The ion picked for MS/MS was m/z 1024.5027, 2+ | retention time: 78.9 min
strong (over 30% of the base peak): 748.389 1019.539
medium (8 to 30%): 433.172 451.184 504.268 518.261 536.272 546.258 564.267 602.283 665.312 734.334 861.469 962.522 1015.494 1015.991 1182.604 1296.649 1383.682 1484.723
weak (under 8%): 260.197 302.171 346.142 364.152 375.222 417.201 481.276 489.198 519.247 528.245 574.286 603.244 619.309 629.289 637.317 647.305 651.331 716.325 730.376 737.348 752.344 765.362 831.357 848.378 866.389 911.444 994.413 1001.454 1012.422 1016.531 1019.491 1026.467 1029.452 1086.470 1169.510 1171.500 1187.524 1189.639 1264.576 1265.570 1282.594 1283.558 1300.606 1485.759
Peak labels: none made
Best match: no peptide assigned

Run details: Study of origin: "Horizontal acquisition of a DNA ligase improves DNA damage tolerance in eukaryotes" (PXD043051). Sample: Adineta vaga. Recorded for this sample: material: whole animal soluble protein extract. Digestion: trypsin. The instrument used was timsTOF Pro.